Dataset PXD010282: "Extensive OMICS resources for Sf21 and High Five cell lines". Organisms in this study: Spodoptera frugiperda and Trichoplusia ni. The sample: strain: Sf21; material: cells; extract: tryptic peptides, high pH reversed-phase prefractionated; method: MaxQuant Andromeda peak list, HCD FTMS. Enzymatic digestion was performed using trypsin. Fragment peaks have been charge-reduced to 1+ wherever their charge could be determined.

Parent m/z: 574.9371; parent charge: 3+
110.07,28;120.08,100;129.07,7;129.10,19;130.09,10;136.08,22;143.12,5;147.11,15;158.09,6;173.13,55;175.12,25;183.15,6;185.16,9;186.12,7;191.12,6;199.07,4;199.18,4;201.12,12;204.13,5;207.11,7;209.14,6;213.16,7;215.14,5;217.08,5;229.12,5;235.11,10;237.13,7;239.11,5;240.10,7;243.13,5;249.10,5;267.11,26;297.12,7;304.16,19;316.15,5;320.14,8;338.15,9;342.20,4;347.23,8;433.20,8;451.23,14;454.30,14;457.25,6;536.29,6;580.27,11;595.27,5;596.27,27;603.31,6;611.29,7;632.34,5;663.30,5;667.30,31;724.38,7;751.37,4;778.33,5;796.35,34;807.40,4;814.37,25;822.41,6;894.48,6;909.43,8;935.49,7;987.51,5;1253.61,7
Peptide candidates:
1) HEAIETDIFAYEER | 99%
Chemical formula: C76H111N19O27; Theoretical neutral mass: 1721.7897 Da; Error: -0.1 ppm; Measured neutral mass: 1721.789 Da; Order not shown by the fragments: H1-E2, T6-D7
Identified fragments: 175.12 [y_1 +R], 304.16 [y_2 +E], 433.20 [y_3 +E], 596.27 [y_4 +Y], 667.30 [y_5 +A], 814.37 [y_6 +F], 267.11 [b_2 +HE], 338.15 [b_3 +A], 451.23 [b_4 +I], 580.27 [b_5 +E], 796.35 [b_7 +TD], 909.43 [b_8 +I], 158.09 [y_1-NH3], 249.10 [b_2-H2O], 320.14 [b_3-H2O], 663.30 [b_6-H2O], 778.33 [b_7-H2O], 239.11 [a_2], 199.07 [int. TD-H2O], 201.12 [int. DI-CO], 207.11 [int. AY-CO], 215.14 [int. IE-CO], 217.08 [int. TD], 229.12 [int. DI], 235.11 [int. AY], 243.13 [int. IE], 110.07 [imm(H)], 120.08 [imm(F)], 136.08 [imm(Y)]